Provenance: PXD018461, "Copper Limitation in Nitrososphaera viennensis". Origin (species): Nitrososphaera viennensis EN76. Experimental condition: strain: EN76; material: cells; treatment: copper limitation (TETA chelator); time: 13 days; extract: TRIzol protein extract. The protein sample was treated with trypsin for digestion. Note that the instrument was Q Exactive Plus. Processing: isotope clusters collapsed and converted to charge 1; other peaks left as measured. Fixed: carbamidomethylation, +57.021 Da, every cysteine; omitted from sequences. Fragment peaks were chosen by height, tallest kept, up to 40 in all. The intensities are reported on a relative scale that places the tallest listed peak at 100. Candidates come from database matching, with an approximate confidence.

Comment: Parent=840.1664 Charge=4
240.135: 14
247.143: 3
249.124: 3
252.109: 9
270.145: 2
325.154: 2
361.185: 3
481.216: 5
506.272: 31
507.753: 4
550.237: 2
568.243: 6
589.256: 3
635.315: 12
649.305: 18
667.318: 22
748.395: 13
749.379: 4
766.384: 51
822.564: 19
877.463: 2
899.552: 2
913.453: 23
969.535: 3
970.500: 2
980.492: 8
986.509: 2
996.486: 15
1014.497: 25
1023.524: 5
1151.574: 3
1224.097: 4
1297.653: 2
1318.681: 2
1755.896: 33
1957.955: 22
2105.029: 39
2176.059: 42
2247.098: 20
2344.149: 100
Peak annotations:
ion	m/z
y4	506.272
y5 +E	635.315
y6 +I	748.395
y8 +FQ	1023.524
y9 +Q	1151.574
y13	1755.896
y15 +SD	1957.955
y16 +F	2105.029
y17 +A	2176.059
y18 +A	2247.098
y19 +P	2344.149
b2 +NH	252.109
b4 +TQ	481.216
b5 +S	568.243
b6 +V	667.318
b7 +V	766.384
b8 +F	913.453
b9 +T	1014.497
b9++	507.753
b5-H2O	550.237
b6-H2O	649.305
b6-H2O++	325.154
b9-H2O	996.486
a9	986.509
internal PAA	240.135
internal VF	247.143
internal FT	249.124
internal TPA	270.145
Possible identities:
1. NHTQSVVFTPAAFSDYRVWQFQIEPFSR 99%
Theoretical neutral mass: 3356.6367 Da
Error: -0.1 ppm
Explained intensity: 91%
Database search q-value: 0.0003
Species: Nitrososphaera viennensis
Order not fixed by the main ion series: N1-H2, T3-Q4, S14-D15, Y16-W19, F21-Q22, P25-R28